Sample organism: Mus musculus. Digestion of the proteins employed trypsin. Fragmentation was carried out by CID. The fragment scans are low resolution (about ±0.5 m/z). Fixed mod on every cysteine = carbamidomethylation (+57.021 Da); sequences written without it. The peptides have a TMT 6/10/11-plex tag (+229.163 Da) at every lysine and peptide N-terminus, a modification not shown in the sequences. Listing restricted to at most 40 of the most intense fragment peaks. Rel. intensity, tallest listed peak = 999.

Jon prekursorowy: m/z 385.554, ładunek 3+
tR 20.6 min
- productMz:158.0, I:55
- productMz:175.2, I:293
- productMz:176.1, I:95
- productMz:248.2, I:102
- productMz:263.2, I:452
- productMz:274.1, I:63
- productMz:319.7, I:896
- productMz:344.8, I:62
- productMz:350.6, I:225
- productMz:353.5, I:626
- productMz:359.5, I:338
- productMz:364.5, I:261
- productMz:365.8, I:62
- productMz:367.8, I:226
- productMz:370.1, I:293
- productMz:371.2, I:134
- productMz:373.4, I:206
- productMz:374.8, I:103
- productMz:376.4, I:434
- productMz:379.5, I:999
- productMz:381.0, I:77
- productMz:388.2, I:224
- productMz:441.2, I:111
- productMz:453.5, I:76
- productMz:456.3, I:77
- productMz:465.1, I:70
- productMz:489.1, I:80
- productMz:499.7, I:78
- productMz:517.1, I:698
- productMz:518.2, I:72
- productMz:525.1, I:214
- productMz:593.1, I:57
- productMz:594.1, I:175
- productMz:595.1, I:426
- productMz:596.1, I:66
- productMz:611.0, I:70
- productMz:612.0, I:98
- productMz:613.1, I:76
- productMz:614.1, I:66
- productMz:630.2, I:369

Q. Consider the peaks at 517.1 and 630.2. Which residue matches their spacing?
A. Delta = 113.1; match: leucine or isoleucine (L/I) (residue mass 113.1).

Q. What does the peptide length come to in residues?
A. Its length is 8 residues.

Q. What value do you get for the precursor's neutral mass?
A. The expression (m/z − 1.00728) × 3 evaluates to 1153.640 Da.

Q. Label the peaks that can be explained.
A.
* 175.2 = y1 +R
* 274.1 = y2 +V
* 525.1 = y4 +HN
* 263.2 = y4++
* 319.7 = y5++ +L
* 517.1 = b3 +ASE
* 630.2 = b4 +L
* 441.2 = b6++ +HN
* 158.0 = y1-NH3
* 489.1 = a3
* 370.1 = b2-H2O or y3-H2O
* 388.2 = y3 or b2
* 379.5 = parent-H2O+++
* 518.2 = b3 13C

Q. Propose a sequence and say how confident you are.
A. ASELHNVR
How sure: fairly high, 95%

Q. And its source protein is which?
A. Cilia- and flagella-associated protein 410 (Cfap410, Q8C6G1), residues 14 to 21.